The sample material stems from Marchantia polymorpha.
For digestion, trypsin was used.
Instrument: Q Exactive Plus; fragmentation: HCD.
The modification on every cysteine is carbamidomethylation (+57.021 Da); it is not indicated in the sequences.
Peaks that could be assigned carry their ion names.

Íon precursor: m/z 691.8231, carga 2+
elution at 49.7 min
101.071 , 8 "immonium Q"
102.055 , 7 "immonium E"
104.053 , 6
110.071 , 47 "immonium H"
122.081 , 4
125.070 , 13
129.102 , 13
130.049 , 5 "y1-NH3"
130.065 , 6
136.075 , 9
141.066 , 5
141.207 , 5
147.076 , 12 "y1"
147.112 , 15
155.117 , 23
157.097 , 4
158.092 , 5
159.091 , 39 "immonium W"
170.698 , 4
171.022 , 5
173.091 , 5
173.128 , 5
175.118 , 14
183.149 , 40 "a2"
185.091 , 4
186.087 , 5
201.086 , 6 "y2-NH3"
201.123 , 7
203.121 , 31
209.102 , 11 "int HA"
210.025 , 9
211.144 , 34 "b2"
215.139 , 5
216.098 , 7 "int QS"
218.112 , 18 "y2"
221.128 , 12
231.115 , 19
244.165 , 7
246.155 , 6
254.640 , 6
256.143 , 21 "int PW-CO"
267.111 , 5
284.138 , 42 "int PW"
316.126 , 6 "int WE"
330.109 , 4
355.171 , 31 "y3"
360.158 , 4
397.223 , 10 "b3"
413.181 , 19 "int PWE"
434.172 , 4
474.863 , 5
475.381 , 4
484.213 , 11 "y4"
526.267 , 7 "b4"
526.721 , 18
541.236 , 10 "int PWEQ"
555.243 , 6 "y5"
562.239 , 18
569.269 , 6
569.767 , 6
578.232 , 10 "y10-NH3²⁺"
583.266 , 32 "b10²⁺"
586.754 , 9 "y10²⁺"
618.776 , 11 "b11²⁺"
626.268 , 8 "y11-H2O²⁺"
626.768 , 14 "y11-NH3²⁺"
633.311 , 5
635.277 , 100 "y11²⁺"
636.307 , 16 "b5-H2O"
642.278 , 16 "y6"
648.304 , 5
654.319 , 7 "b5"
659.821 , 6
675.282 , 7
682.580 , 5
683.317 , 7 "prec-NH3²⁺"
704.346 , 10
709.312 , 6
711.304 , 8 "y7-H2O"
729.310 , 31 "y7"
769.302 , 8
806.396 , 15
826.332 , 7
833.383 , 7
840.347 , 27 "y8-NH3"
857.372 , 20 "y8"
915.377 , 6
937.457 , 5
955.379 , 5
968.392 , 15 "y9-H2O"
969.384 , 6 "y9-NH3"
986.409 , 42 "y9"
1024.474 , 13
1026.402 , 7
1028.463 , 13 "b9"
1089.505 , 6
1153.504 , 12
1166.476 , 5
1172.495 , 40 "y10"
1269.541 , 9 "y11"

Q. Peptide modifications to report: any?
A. None to report.

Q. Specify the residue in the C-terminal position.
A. Glutamine, i.e. Q.

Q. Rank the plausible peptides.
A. LPWEQSSAEHAQ (prob. 0.99)

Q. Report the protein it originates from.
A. Uncharacterized protein (AXG93_2490s1220, A0A176W788), residues 641 to 652; the same sequence is also encoded elsewhere (other genes: 1).

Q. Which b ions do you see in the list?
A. b2, b3, b4, b5, b9, b10 and b11.

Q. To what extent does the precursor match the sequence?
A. The calculated m/z equals 691.8204; accordingly, the error equals +3.9 ppm.